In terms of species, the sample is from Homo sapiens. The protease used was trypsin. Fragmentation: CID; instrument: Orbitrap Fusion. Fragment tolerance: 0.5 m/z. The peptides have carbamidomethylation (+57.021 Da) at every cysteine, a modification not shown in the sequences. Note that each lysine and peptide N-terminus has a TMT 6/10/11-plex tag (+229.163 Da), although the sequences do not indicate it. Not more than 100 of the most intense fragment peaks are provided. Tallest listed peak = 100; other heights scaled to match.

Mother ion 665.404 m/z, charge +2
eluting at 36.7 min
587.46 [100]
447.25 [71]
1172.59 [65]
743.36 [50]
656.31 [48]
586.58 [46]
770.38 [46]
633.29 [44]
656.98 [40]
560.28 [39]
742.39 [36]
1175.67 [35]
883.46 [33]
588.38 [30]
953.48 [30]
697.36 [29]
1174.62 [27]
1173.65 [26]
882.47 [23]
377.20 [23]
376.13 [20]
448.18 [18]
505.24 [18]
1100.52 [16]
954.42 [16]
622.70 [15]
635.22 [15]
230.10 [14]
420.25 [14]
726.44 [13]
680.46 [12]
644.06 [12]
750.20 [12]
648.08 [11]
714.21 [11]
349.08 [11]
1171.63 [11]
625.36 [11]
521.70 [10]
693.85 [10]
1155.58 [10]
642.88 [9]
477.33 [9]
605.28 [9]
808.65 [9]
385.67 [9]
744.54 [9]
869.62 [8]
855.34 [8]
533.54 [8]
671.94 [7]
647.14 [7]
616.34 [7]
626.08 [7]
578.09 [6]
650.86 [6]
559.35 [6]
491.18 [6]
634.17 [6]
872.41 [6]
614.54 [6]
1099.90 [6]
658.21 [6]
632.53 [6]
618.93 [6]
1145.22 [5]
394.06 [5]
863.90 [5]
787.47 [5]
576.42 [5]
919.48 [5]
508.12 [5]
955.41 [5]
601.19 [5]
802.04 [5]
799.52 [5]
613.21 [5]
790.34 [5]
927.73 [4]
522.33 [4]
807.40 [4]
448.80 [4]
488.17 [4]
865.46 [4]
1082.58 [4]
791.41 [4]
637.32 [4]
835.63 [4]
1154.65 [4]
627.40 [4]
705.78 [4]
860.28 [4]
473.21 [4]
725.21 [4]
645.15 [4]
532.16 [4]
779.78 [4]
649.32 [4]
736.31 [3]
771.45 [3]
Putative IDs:
#1 FAGQHIAK - 0.99
Mods: only the fixed ones
Formula: C56[13C]8H102N14[15N]2O14
Calculated monoisotopic mass: 1328.7971 Da
Backbone bonds with an ion: 7 of 7
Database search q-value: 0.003
Protein match: Filamin-A (FLNA, P21333)
Protein's organism: Homo sapiens
Peaks accounted for: y4++ or a1 349.08 | y1 376.13 | b1 377.20 | b5++ 385.67 | a2 420.25 | y2 447.25 | b2 448.18 | a3 or y7++ 477.33 | b3 505.24 | y3 560.28 | a4 605.28 | b4-NH3 616.34 | b4 633.29 | b4 isotope 634.17 | precursor-H2O++ 656.31 | y4 697.36 | b5 770.38 | b5 isotope 771.45 | y5-H2O 807.40 | y6 882.47 | b6 883.46 | y7 953.48